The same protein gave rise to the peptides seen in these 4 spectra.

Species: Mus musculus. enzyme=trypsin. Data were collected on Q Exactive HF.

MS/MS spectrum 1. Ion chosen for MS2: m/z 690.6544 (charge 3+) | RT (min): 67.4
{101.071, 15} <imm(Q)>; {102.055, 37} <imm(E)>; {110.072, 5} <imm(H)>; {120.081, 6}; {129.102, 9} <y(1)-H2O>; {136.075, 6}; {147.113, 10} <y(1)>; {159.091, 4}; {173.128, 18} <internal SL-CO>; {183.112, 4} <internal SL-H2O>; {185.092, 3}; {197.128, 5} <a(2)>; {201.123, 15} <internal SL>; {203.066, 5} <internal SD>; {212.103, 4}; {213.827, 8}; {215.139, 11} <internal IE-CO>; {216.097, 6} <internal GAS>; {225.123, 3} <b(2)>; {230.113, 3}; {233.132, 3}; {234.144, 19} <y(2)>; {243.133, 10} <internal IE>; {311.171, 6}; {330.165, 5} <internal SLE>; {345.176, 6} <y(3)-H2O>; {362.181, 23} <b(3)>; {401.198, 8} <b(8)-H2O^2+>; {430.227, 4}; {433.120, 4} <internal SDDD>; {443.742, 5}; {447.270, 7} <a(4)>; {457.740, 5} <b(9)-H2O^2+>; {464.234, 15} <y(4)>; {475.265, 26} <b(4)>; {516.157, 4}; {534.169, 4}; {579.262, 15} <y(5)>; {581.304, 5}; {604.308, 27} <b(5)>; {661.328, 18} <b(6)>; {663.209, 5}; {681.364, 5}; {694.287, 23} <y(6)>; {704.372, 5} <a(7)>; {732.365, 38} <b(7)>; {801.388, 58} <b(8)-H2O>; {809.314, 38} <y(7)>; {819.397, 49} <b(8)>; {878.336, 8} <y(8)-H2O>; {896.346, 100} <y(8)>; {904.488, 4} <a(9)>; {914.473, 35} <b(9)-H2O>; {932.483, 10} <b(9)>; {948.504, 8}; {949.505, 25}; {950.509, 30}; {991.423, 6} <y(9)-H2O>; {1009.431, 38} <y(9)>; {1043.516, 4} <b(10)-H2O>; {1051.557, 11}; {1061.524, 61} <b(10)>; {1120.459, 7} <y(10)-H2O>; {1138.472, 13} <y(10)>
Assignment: (pyro)-QLHIEGASLELSDDDTESK
How sure: almost certain, 99%
Runners-up: none

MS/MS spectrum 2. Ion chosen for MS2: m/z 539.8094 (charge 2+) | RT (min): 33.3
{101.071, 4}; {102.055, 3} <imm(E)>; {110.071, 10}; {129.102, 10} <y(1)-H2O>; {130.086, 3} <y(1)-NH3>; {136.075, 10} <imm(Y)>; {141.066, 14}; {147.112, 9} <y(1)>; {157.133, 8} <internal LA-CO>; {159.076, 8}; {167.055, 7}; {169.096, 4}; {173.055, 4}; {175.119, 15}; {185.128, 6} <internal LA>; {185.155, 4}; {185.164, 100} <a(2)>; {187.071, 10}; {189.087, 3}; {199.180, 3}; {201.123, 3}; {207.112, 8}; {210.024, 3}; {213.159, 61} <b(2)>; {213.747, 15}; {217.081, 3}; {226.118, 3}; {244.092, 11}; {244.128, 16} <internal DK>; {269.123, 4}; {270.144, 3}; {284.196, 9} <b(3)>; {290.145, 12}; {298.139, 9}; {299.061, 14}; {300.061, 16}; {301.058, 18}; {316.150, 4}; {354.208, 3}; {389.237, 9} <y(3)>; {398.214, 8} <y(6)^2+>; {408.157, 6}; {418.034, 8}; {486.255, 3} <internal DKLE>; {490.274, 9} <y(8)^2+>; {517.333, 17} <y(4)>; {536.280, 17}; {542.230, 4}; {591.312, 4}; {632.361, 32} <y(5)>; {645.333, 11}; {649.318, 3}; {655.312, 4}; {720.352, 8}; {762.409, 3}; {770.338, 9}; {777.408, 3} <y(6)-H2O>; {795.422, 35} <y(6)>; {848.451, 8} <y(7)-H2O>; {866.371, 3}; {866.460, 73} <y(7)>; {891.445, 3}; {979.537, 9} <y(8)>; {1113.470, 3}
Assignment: VLAYDKLEK
How sure: almost certain, 99%
Runners-up: none

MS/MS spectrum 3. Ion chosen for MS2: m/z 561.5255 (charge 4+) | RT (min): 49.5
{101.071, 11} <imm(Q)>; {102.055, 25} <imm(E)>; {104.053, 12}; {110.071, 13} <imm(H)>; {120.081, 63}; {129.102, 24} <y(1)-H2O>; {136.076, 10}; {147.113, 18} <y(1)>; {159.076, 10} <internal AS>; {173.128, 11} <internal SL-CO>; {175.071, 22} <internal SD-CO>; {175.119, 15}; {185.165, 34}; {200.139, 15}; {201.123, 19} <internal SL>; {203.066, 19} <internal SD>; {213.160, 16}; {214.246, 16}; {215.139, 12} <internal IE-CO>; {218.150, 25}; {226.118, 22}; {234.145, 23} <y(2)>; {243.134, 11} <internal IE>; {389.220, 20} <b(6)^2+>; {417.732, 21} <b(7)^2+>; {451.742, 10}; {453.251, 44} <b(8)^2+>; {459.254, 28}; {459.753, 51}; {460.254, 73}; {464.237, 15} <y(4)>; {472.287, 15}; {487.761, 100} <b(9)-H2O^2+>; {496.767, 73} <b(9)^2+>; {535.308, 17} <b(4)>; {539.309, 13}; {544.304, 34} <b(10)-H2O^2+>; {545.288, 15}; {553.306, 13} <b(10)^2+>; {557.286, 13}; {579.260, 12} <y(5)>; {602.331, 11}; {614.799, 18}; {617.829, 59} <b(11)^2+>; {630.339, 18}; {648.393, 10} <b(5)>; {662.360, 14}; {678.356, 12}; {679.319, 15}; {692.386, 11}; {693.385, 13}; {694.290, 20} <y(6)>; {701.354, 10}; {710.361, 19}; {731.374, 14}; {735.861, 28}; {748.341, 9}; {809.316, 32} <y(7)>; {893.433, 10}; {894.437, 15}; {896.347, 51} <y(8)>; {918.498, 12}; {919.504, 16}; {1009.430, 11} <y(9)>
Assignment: RQLHIEGASLELSDDDTESK
How sure: almost certain, 99%
Runners-up: none

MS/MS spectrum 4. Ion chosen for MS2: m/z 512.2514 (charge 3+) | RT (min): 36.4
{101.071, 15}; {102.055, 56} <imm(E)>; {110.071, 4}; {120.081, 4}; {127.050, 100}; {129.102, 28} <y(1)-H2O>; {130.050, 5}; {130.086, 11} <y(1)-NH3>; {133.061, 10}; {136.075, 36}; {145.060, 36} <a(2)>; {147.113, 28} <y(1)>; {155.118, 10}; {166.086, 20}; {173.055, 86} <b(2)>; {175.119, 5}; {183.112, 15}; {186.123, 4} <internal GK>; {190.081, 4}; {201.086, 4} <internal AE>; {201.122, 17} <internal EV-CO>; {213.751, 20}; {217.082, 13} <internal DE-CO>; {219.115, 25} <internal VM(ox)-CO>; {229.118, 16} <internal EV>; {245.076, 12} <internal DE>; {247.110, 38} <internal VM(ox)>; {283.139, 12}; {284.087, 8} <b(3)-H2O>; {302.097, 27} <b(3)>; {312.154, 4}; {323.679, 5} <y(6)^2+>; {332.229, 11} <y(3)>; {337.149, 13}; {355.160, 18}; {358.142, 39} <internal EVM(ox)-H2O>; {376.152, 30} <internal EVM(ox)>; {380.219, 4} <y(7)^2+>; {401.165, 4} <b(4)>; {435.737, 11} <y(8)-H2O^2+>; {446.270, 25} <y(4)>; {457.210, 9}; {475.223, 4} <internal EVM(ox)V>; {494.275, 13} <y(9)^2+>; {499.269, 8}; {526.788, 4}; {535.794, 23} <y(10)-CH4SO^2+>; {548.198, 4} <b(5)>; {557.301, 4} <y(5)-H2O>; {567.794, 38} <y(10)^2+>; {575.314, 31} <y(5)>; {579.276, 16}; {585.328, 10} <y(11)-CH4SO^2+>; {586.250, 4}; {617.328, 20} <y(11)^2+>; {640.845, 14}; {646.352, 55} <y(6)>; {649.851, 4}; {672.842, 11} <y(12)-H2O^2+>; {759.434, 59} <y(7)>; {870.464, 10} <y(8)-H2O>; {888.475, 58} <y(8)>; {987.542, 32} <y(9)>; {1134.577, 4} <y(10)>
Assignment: GDEVM(ox)VELAENGKK
How sure: almost certain, 99%
Runners-up: none

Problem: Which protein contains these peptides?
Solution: Myosin-10 (Myh10, Q61879).